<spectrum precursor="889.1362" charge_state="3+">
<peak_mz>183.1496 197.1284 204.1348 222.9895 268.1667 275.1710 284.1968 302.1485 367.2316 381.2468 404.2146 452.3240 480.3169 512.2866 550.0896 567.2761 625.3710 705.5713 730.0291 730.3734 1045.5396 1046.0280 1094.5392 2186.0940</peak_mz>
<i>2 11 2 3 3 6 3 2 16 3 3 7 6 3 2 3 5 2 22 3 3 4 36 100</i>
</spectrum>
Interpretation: LGLPVPPGFIITTDIC(cam)EKFYEAGK [90%]
Mods: carbamidomethylation on C16 | Elemental formula: C125H193N27O35S | Monoisotopic mass: 2664.3873 Da | Mass error: -0.2 ppm | Source protein: pyruvate, phosphate dikinase (ppdK, A0A060HQ59) | Organism: Nitrososphaera viennensis
Peaks accounted for:
mz,ion
204.1348,y2+
275.1710,y3+
404.2146,y4+
567.2761,y5+
2186.0940,y19+
284.1968,b3+
381.2468,b4+
480.3169,b5+
452.3240,a5+
197.1284,PV internal
268.1667,GLP internal
302.1485,PGF internal
367.2316,GLPV internal
512.2866,PPGFI internal
625.3710,PPGFII internal

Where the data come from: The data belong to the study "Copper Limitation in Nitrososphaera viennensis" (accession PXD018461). The sample originates from Nitrososphaera viennensis EN76. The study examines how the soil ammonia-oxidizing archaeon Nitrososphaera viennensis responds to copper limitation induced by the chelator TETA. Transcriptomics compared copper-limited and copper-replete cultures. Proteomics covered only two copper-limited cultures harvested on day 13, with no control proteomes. Conditions of this sample: strain: EN76; material: cells; treatment: copper limitation (TETA chelator); time: 13 days; extract: TRIzol protein extract. Digestion of the proteins employed trypsin. For these measurements the instrument was Q Exactive Plus. Processing: isotope clusters collapsed and converted to charge 1; other peaks left as measured.